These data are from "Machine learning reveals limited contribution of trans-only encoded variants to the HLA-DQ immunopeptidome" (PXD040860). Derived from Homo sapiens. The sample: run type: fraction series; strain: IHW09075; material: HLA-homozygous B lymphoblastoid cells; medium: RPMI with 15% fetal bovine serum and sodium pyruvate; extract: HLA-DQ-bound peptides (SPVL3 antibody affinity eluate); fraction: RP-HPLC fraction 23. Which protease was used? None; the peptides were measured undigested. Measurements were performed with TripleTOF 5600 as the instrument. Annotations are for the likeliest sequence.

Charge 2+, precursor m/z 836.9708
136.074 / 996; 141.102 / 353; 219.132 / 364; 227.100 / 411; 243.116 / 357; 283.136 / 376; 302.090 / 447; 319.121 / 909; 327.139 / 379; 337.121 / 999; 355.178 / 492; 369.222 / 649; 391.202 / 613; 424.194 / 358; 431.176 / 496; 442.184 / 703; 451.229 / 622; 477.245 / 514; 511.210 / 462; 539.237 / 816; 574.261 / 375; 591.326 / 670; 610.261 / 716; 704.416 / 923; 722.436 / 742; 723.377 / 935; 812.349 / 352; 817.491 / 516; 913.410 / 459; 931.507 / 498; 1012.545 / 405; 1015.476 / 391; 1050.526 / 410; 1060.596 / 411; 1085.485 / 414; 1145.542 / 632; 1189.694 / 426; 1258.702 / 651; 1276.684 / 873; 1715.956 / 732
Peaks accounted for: b7 = 722.436, b10 = 1060.596, b11 = 1189.694, b12 = 1276.684, y7-H2O = 723.377, b6-H2O = 591.326, b7-H2O = 704.416, b8-H2O = 817.491, b12-H2O = 1258.702
Peptide call: SLAVHTILPQESPALP
ID confidence: probable
Runners-up: n/a
Modifications: none; Monoisotopic mass: 1671.9196 Da; Error: +4.5 ppm; Explained intensity: 27%; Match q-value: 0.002; Protein match: Neurogenic locus notch homolog protein 1 (NOTCH1, P46531); Measured neutral mass: 1671.927 Da; Stretches of unproven order: S1-I7, L8-Q10, P13-P16